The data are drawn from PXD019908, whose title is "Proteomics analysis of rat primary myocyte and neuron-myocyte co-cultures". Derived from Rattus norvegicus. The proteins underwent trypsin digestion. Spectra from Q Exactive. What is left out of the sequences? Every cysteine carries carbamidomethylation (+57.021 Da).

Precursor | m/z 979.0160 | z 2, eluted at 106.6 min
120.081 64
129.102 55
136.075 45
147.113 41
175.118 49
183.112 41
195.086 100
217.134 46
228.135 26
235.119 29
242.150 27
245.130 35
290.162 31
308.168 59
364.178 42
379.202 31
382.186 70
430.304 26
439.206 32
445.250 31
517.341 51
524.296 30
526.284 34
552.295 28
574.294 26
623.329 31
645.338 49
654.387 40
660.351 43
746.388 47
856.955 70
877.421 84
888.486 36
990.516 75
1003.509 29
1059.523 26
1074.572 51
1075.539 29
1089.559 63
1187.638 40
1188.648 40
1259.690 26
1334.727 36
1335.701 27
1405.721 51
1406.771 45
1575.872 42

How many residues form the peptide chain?
It has 18 residues.

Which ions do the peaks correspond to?
195.09	internal HG
856.96	y16^2+
382.19	b3
120.08	imm(F)
129.10	y1-H2O
1405.72	y13
1074.57	y10
517.34	y5
217.13	a2
136.08	imm(Y)
364.18	b3-H2O
1575.87	y15
147.11	y1
654.39	y6
1188.65	y11 13C
1187.64	y11
1334.73	y12
888.49	y8
245.13	b2
439.21	b4
623.33	b6
524.30	a5
235.12	internal PH
1003.51	y9
552.30	b5
242.15	internal GIA
430.30	y4

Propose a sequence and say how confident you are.
FPHGIAFLADYAHSLGLK
Certainty: 0.99

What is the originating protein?
Alpha-N-acetylgalactosaminidase (Naga, Q66H12), residues 98 to 115 (not unique: other genes encoding it, 1).

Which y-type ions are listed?
y1, y4, y5, y6, y8, y9, y10, y11, y12, y13, y15 and y16.